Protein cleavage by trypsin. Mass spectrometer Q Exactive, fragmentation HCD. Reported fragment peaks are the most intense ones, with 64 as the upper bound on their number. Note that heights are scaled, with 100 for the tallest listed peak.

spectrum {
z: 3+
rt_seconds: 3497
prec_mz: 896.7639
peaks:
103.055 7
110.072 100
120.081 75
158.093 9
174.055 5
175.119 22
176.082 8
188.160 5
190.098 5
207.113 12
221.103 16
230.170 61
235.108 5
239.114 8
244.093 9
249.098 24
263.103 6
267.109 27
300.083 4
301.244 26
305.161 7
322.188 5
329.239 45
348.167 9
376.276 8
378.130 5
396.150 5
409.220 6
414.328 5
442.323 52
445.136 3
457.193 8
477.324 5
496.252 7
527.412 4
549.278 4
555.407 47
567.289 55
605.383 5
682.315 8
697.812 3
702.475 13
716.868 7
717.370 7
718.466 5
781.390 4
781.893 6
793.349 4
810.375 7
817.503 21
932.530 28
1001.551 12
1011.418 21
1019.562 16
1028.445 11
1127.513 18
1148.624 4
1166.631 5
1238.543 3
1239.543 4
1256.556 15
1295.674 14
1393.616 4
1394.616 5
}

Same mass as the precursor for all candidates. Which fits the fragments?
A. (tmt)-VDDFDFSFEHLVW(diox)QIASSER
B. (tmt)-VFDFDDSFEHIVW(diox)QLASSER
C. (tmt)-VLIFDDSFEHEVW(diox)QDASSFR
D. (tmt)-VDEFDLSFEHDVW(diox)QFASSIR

The peptide is (tmt)-VLIFDDSFEHEVW(diox)QDASSFR (C). Matched ions (b and y): 2 for A, 2 for B, 22 for C and 2 for D.

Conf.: 90%
Peaks accounted for: 110.072 imm H | 120.081 imm F | 158.093 y1-NH3 | 175.119 y1 | 207.113 internal SF-CO | 230.170 whole tag | 235.108 internal SF | 239.114 internal EH-CO | 244.093 internal QD | 249.098 internal EH-H2O | 263.103 internal FD | 267.109 internal EH | 301.244 a1 | 305.161 y2-NH3 | 322.188 y2 | 329.239 b1 | 378.130 internal FDD | 396.150 internal EHE | 409.220 y3 | 414.328 a2 | 442.323 b2 | 496.252 y4 | 527.412 a3 | 549.278 y5-H2O | 555.407 b3 | 567.289 y5 | 682.315 y6 | 702.475 b4 | 716.868 b10++ | 717.370 b10++ M+1 | 781.390 b11++ | 781.893 b11++ M+1 | 793.349 y7-NH3 | 810.375 y7 | 817.503 b5 | 932.530 b6 | 1001.551 b7-H2O | 1011.418 y8-NH3 | 1019.562 b7 | 1028.445 y8 | 1127.513 y9 | 1148.624 b8-H2O | 1166.631 b8 | 1238.543 y10-H2O | 1239.543 y10-H2O M+1 | 1256.556 y10 | 1295.674 b9 | 1393.616 y11 | 1394.616 y11 M+1